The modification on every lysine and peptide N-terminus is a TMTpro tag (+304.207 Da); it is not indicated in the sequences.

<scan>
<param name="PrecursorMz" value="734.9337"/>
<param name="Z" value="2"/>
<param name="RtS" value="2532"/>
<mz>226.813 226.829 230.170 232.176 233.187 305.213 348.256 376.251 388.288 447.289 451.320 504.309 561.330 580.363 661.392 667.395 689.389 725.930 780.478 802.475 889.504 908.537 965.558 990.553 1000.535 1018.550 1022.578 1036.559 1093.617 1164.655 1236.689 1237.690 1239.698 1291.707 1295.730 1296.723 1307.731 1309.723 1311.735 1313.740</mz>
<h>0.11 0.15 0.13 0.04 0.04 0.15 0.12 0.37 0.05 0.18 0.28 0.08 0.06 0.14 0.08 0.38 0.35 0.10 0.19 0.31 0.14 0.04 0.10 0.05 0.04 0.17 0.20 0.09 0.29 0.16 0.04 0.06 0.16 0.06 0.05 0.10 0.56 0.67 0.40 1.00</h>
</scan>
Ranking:
  AAGGQLSEK	0.99
Error: -0.9 ppm | Matched intensity: 50%
Explained peaks: y1 (451.320) | y2 (580.363) | y3 (667.395) | y4 (780.478) | y5 (908.537) | y6 (965.558) | y7 (1022.578) | y8 (1093.617) | b1 (376.251) | b2 (447.289) | b3 (504.309) | b4 (561.330) | b5 (689.389) | b6 (802.475) | b7 (889.504) | b8 (1018.550) | b8-H2O (1000.535) | a1 (348.256) | a5 (661.392) | a8 (990.553) | precursor-H2O^2+ (725.930) | cleaved tag (305.213)

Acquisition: The digest was prepared with trypsin. The mass spectrometer was Orbitrap Fusion Lumos.